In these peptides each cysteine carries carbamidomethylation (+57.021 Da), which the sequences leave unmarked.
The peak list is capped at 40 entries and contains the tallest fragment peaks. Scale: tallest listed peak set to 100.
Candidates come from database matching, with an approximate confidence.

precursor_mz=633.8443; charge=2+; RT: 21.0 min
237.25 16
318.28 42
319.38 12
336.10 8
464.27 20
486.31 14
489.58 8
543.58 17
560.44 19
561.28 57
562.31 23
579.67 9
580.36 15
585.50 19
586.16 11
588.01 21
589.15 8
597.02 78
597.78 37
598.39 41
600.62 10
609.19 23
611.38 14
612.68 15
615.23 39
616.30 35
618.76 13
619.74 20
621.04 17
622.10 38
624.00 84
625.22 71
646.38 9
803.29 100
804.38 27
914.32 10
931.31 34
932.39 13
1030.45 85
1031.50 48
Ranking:
1) HVVQPGYPAHR(+6.02) (secure)
Modifications: a heavy SILAC label on R11
Precursor mass error: +1.2 ppm
Explained intensity: 40%
Cleavages seen: 6 of 10
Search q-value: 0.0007
Protein: Dephospho-CoA kinase domain-containing protein (Dcakd, Q8BHC4)
Protein positions: 37-47
Taxon: Mus musculus
Neutral mass: 1265.674 Da
Stretches of unproven order: H1-V2, G6-Y7, P8-A9, H10-R11
Matched peaks: 318.28 is y2 | 486.31 is y4 | 803.29 is y7 | 931.31 is y8 | 1030.45 is y9 | 237.25 is b2 | 336.10 is b3 | 464.27 is b4 | 561.28 is b5 | 562.31 is b5 isotope | 804.38 is y7 isotope | 1031.50 is y9 isotope

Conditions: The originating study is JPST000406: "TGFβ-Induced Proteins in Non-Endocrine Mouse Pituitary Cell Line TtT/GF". The biological material was derived from Mus musculus. Sample details: strain: TtT/GF; material: cultured cells; silac mix: vehicle (light) and TGFβ (heavy); fraction: fraction 21. The proteins underwent trypsin digestion. These spectra were measured on LTQ Orbitrap. Expect fragment mass errors of up to 0.5 m/z.